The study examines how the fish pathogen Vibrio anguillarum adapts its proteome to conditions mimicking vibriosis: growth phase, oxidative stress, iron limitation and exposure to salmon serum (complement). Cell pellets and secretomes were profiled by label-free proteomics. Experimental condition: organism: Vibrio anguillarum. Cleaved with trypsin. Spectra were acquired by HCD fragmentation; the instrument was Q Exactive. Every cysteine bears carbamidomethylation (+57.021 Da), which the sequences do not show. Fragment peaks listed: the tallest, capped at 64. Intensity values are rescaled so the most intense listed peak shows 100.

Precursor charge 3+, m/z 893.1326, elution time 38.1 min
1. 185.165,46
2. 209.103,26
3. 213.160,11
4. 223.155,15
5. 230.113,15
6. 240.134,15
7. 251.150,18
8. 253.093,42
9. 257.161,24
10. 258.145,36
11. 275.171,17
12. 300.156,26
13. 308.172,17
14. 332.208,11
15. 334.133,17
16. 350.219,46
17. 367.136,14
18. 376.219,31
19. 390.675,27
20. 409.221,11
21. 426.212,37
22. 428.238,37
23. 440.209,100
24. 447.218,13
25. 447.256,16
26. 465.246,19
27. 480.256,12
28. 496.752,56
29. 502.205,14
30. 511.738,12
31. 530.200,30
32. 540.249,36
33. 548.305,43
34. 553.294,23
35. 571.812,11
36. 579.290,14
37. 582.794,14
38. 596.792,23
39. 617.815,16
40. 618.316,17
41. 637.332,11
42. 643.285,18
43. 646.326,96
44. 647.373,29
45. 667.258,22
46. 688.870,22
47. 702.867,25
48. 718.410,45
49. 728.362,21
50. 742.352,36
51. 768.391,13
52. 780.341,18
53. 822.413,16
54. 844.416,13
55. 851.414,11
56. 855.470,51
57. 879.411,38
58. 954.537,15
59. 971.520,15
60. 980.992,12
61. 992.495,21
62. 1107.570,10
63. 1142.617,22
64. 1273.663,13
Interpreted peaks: 275.171 (y2 +QK) | 376.219 (y3 +T) | 447.256 (y4 +A) | 548.305 (y5 +T) | 647.373 (y6 +V) | 718.410 (y7 +A) | 855.470 (y8 +H) | 428.238 (y8^2+) | 954.537 (y9 +V) | 1142.617 (y11 +ST) | 571.812 (y11^2+) | 1273.663 (y12 +M) | 637.332 (y12^2+) | 822.413 (y22^3+) | 213.160 (b2 +VI) | 350.219 (b3 +H) | 465.246 (b4 +D) | 579.290 (b5 +N) | 742.352 (b6 +Y) | 879.411 (b7 +H) | 440.209 (b7^2+) | 992.495 (b8 +I) | 496.752 (b8^2+) | 553.294 (b9^2+ +I) | 617.815 (b10^2+ +E) | 646.326 (b11^2+ +G) | 702.867 (b12^2+ +L) | 768.391 (b13^2+ +M) | 257.161 (y2-18) | 258.145 (y2-17) | 332.208 (b3-18) | 185.165 (a2) | 851.414 (a7) | 209.103 (HA internal) | 223.155 (IH-28 internal) | 230.113 (TQ internal) | 251.150 (IH internal) | 253.093 (HD internal) | 300.156 (IEG internal) | 308.172 (VHA internal) | 367.136 (HDN internal) | 409.221 (TVHA internal) | 530.200 (HDNY internal) | 618.316 (b10^2+ isotope)
Peptide call: VIHDNYHIIEGLMSTVHAVTATQK
Certainty: near certain, 99%
Competing matches: -
Molecular formula: C118H189N33O36S
Observed mass: 2676.376 Da
Order not shown by the fragments: V1-I2, S14-T15, Q23-K24